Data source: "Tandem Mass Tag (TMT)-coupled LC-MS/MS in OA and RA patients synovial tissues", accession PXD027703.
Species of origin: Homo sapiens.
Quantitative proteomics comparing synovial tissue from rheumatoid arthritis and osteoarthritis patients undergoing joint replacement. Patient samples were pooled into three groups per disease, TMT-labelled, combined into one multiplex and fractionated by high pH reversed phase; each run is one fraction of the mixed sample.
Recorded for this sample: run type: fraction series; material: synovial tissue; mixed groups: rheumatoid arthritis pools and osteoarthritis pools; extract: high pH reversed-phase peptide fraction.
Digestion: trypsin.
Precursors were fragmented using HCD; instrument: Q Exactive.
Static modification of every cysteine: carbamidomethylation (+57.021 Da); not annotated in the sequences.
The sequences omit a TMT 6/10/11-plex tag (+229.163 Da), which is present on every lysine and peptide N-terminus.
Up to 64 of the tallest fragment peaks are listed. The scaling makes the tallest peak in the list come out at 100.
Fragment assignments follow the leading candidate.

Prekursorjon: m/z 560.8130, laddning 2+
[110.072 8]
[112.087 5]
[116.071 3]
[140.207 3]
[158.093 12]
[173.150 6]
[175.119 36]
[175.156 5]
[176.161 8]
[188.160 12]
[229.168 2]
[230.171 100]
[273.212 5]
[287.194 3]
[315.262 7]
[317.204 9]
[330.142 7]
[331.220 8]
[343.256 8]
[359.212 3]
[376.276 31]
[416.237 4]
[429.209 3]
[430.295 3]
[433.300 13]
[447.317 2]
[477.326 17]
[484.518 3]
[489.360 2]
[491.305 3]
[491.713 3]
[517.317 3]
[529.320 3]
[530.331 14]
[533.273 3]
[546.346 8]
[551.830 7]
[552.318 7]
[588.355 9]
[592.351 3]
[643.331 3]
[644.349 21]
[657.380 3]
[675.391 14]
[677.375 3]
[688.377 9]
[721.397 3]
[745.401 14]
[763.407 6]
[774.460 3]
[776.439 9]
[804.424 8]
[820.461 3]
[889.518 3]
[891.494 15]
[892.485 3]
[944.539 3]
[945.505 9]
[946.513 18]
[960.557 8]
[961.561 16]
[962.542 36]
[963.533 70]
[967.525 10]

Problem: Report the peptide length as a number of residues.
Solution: It contains 9 residues.

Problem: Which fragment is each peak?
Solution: 175.12 = y1 +R, 533.27 = y5, 804.42 = y8 +LSA, 317.20 = b1 +S, 517.32 = b3 +LS, 588.36 = b4 +A, 675.39 = b5 +S, 774.46 = b6 +V, 946.51 = b8 +GD, 158.09 = y1-NH3, 330.14 = y3-NH3, 429.21 = y4-NH3, 657.38 = b5-H2O, 112.09 = imm. R-NH3, 230.17 = tag ion

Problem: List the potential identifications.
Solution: SLSASVGDR
Probability correct: 99%
Could also be: none

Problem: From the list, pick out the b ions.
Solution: b1, b3, b4, b5, b6 and b8.

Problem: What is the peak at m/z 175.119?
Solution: At m/z 175.119: y1, corresponding to the last residue (R), charge 1+.

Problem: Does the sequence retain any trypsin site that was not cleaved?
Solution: No site was missed.